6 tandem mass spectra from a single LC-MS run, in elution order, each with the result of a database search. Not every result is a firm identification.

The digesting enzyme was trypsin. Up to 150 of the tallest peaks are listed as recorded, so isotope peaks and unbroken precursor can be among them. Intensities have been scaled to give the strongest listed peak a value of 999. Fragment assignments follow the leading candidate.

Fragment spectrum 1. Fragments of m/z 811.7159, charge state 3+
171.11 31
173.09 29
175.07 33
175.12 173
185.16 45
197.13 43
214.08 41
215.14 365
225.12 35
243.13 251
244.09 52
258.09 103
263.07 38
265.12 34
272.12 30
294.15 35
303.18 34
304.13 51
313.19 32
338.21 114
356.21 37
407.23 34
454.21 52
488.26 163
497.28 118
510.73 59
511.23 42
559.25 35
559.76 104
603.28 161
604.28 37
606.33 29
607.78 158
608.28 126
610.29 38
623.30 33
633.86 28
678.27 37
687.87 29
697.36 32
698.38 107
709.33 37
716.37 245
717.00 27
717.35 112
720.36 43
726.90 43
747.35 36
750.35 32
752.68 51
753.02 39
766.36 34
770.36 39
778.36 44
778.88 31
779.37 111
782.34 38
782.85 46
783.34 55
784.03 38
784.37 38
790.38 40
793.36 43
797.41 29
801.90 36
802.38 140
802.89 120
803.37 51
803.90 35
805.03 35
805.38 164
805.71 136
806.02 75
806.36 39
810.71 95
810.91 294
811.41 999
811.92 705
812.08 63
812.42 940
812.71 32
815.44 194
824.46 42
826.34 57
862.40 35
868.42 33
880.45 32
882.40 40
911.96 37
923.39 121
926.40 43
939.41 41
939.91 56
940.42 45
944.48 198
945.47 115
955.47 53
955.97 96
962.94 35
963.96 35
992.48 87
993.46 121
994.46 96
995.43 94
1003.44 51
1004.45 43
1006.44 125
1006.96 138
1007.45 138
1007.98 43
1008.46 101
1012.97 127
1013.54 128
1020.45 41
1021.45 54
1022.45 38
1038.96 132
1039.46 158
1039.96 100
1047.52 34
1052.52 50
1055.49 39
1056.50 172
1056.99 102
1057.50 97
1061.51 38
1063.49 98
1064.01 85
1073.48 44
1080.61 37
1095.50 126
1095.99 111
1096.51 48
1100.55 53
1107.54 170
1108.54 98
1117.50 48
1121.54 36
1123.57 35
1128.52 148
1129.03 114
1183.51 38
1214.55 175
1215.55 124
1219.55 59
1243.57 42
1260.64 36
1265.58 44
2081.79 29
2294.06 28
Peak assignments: 294.15 -> y2, 407.23 -> y3, 766.36 -> y6, 926.40 -> y7, 1183.51 -> y9, 782.34 -> y12++, 882.40 -> y14++, 939.41 -> y15++, 1003.44 -> y16++, 1038.96 -> y17++, 1095.50 -> y18++, 243.13 -> b2, 356.21 -> b3, 750.35 -> y12-CH4SO++, 1006.96 -> y17-CH4SO++, 1063.49 -> y18-CH4SO++, 225.12 -> b2-H2O, 338.21 -> b3-H2O, 709.33 -> b12-H2O++, 939.91 -> b16-H2O++, 940.42 -> b16-NH3++, 215.14 -> a2, 805.38 -> p-H2O+++, 805.71 -> p-NH3+++, 313.19 -> internal-LAQ, 1007.45 -> y17-CH4SO++ isotope, 1039.46 -> y17++ isotope, 1039.96 -> y17++ 2nd isotope, 1095.99 -> y18++ isotope
Sequences that fit:
1. ELLAQNAEHKDWAC(cam)TEELM(ox)K isolated at M+1 (99%)

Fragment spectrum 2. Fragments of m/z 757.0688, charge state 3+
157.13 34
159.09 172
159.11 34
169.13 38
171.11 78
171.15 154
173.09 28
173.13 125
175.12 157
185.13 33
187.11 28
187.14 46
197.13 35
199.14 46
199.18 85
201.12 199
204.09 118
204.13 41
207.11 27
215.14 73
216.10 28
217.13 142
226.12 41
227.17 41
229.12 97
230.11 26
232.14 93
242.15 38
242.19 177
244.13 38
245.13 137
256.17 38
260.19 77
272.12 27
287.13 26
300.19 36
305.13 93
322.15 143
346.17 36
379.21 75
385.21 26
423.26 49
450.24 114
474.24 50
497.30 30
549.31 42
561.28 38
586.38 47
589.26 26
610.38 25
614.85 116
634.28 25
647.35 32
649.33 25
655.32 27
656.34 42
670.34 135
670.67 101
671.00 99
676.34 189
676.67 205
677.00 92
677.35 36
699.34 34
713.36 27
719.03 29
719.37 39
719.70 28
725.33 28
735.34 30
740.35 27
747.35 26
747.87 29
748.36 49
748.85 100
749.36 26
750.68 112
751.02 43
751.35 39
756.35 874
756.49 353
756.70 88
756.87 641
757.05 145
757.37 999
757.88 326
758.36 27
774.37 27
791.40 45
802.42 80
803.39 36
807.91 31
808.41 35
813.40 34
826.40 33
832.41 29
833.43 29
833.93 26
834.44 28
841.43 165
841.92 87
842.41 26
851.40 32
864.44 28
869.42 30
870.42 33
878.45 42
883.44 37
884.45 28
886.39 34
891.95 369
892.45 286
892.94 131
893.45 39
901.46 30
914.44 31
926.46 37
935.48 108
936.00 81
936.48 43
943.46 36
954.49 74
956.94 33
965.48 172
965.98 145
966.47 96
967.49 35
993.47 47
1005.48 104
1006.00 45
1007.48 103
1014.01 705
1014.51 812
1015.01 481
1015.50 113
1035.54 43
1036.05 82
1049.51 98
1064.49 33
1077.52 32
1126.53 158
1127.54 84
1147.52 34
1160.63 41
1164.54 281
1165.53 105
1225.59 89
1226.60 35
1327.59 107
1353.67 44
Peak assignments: 260.19 -> y2, 423.26 -> y3, 826.40 -> y7, 954.49 -> y8, 1126.53 -> y10, 1225.59 -> y11, 1353.67 -> y12, 841.43 -> y16++, 891.95 -> y17++, 965.48 -> y18++, 1014.01 -> y19++, 676.34 -> y19+++, 242.19 -> b2, 832.41 -> y16-H2O++, 883.44 -> y17-NH3++, 1005.48 -> y19-NH3++, 216.10 -> internal-GAS, 230.11 -> internal-TGA, 272.12 -> internal-VGD, 474.24 -> internal-PFTGA, 676.67 -> y19+++ isotope, 677.00 -> y19+++ 2nd isotope, 892.45 -> y17++ isotope, 965.98 -> y18++ isotope, 1014.51 -> y19++ isotope, 1015.01 -> y19++ 2nd isotope, 1015.50 -> y19++ 3rd isotope, 1226.60 -> y11 isotope
Sequences that fit:
1. LKPFTGASIQVGDKNSSDYLK isolated at M+1 (99%)

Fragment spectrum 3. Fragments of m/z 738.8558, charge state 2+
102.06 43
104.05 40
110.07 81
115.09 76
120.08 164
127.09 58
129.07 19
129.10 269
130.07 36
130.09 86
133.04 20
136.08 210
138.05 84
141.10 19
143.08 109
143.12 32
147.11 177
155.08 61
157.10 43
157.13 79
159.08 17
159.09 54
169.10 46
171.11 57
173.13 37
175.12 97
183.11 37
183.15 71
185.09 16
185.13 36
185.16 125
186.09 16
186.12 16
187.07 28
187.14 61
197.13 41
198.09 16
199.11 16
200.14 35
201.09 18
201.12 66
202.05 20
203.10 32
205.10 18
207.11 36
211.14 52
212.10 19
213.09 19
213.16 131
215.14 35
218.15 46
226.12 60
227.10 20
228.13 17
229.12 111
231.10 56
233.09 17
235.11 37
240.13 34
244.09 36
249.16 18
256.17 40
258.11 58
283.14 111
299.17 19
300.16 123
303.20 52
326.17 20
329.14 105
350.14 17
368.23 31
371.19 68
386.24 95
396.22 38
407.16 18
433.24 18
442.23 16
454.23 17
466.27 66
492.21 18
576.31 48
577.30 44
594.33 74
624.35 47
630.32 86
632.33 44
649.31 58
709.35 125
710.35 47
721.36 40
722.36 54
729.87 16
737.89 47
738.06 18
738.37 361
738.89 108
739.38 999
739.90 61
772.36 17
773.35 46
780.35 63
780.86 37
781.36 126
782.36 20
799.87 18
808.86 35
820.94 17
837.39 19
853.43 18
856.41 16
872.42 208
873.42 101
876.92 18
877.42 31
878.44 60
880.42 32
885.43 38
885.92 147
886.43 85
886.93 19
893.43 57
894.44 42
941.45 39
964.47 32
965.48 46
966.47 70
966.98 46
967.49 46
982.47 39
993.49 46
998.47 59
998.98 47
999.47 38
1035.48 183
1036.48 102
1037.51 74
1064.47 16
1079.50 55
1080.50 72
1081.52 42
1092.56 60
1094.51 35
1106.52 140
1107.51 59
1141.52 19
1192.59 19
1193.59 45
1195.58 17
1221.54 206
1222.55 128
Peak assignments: 147.11 -> y1, 218.15 -> y2, 709.35 -> y6, 872.42 -> y7, 1035.48 -> y8, 1106.52 -> y9, 1221.54 -> y10, 143.08 -> b2, 256.17 -> b3, 371.19 -> b4, 442.23 -> b5, 129.10 -> y1-H2O, 130.09 -> y1-NH3, 200.14 -> y2-H2O, 201.12 -> y2-NH3, 115.09 -> a2, 300.16 -> internal-AID, 350.14 -> internal-DAY, 492.21 -> internal-E(me)QYG, 136.08 -> imm. Y, 710.35 -> y6 isotope, 873.42 -> y7 isotope, 1036.48 -> y8 isotope, 1107.51 -> y9 isotope, 1222.55 -> y10 isotope
Sequences that fit:
1. AAIDAYYE(me)QYGAK (85%)
2. anything else (15%)

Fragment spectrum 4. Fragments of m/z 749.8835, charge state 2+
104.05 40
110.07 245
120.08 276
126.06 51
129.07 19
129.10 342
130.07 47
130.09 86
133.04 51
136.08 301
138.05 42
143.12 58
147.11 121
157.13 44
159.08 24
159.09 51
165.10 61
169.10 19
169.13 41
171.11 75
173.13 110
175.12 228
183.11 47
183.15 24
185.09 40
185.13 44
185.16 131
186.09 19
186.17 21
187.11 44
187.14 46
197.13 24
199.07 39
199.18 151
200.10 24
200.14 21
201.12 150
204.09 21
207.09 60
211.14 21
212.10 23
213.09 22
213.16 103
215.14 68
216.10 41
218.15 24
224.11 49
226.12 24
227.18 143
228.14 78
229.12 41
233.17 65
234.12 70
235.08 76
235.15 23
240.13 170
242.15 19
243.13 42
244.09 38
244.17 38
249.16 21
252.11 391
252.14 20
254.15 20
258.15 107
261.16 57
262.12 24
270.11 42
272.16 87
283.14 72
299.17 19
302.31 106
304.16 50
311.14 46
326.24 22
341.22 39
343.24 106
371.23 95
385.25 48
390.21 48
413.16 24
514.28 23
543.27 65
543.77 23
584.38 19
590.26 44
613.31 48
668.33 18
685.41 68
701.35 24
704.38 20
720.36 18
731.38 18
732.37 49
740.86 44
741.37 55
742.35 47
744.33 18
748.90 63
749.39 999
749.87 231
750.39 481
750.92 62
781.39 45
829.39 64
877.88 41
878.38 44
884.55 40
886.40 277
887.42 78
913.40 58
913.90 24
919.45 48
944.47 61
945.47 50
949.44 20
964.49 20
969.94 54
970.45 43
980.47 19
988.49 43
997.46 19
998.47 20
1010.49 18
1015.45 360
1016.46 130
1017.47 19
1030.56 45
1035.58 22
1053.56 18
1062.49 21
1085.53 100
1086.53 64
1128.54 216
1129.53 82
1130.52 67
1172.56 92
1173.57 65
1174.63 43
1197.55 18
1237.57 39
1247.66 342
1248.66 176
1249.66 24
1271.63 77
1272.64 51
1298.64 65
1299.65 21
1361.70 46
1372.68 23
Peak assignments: -
Sequences that fit: no confident match

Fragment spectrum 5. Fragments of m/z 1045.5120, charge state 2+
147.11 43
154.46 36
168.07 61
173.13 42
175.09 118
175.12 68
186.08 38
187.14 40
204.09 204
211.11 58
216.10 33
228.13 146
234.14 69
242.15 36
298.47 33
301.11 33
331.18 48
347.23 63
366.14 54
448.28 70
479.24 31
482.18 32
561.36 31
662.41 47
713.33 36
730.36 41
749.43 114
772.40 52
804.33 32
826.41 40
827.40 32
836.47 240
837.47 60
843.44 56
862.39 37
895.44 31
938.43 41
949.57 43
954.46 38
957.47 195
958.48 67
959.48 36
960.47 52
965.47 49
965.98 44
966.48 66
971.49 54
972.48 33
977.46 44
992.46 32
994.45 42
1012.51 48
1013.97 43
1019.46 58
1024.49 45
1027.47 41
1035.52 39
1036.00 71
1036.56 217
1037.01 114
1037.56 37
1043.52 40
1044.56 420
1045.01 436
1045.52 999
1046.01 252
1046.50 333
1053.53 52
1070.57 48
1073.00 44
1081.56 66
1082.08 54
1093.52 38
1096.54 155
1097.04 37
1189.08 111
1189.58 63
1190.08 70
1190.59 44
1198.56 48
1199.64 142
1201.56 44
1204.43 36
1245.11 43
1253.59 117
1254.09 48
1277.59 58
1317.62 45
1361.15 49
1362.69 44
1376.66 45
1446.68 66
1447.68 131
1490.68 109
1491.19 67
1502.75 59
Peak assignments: 147.11 -> y1, 234.14 -> y2, 347.23 -> y3, 448.28 -> y4, 561.36 -> y5, 662.41 -> y6, 749.43 -> y7, 836.47 -> y8, 949.57 -> y9, 1199.64 -> y11, 1502.75 -> y14, 972.48 -> b18++, 1037.01 -> p-NH3++, 837.47 -> y8 isotope
Sequences that fit:
1. EQDSKDSTYSLSSTLTLSK (99%)

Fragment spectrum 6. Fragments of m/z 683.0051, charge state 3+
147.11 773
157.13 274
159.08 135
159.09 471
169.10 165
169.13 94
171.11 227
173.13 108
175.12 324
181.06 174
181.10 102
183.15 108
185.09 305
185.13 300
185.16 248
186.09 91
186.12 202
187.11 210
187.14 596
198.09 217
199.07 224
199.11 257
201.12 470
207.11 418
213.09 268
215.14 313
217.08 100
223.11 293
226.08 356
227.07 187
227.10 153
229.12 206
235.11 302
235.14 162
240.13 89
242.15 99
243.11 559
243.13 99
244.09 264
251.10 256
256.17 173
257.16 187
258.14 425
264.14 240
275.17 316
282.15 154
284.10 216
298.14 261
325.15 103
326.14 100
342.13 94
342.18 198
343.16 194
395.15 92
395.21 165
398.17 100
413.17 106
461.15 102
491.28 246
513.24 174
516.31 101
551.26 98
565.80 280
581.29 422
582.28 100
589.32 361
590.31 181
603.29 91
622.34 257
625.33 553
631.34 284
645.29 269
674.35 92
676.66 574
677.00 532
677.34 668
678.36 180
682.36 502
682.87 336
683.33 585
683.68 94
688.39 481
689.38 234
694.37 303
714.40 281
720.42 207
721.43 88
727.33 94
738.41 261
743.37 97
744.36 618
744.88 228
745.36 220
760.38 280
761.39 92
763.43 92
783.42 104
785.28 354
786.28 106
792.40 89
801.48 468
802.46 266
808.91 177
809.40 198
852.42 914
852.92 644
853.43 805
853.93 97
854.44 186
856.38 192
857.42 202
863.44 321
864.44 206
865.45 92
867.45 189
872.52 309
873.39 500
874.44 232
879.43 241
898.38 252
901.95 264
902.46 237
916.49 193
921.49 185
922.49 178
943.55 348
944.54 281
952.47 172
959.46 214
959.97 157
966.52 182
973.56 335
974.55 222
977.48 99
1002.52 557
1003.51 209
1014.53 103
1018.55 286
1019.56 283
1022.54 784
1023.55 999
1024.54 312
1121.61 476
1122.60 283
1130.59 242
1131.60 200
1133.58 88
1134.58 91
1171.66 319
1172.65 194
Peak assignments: 147.11 -> y1, 275.17 -> y2, 516.31 -> y4, 631.34 -> y5, 760.38 -> y6, 1002.52 -> y8, 1130.59 -> y9, 565.80 -> y9++, 622.34 -> y10++, 808.91 -> y13++, 852.42 -> y14++, 901.95 -> y15++, 959.46 -> y16++, 244.09 -> b2, 343.16 -> b3, 257.16 -> y2-H2O, 258.14 -> y2-NH3, 743.37 -> y6-NH3, 678.36 -> y11-NH3++, 226.08 -> b2-H2O, 227.07 -> b2-NH3, 325.15 -> b3-H2O, 326.14 -> b3-NH3, 413.17 -> b4-NH3, 785.28 -> b7-H2O, 898.38 -> b8-H2O, 676.66 -> p-H2O+++, 461.15 -> internal-SEDE, 677.00 -> p-H2O+++ isotope, 744.36 -> y6-NH3 isotope, 745.36 -> y6-NH3 2nd isotope, 761.39 -> y6 isotope, 786.28 -> b7-H2O isotope, 852.92 -> y14++ isotope, 902.46 -> y15++ isotope, 959.97 -> y16++ isotope, 1131.60 -> y9 isotope
Sequences that fit:
1. QDVSEDEIKELEDQIQK isolated at M+1 (99%)